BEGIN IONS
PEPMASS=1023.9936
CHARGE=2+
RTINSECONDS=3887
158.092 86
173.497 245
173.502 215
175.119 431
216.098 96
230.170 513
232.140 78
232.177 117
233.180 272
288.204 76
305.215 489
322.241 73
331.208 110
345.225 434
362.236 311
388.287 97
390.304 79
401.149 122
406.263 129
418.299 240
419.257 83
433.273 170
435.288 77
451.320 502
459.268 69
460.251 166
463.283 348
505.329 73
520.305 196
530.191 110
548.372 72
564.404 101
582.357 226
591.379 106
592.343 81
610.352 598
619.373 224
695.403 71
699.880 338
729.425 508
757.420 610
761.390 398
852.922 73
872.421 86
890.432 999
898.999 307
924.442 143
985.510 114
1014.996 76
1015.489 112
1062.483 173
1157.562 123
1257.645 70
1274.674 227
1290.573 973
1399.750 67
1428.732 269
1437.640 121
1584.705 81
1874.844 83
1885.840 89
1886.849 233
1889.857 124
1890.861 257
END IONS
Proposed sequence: (tmtpro)-GTFFPMGDEGASSQVGR
Match confidence: 99%
Mods: a TMTpro tag on the N-terminus | Chemical formula: C82[13C]7H136N22[15N]2O29S | Mass error: -3.7 ppm | Share of listed intensity explained: 54% | Protein: Protein deacetylase HDAC6 (Hdac6, A0A8I6GM68) | Protein's organism: Rattus norvegicus | Neutral mass: 2045.973 Da
Peak annotations: y1-NH3 = 158.092, y1 = 175.119, int(SQ) = 216.098, y2 = 232.140, intact tag = 305.215, y3 = 331.208, b1 = 362.236, int(PMGD) = 401.149, a2 = 435.288, y4 = 459.268, b2 = 463.283, int(PMGDE) = 530.191, a3 = 582.357, b3-H2O = 592.343, b3 = 610.352, a4 = 729.425, b4 = 757.420, y8 = 761.390, y9-H2O = 872.421, y9 = 890.432, b6 = 985.510, parent-H2O²⁺ = 1014.996, parent-NH3²⁺ = 1015.489, y11 = 1062.483, b8 = 1157.562, y13 = 1290.573, y14 = 1437.640, y15 = 1584.705

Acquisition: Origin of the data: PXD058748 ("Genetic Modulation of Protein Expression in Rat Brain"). The origin of the sample is Rattus norvegicus. Enzymatic digestion was performed using trypsin. For these measurements the instrument was Orbitrap Fusion and fragmentation was done by HCD.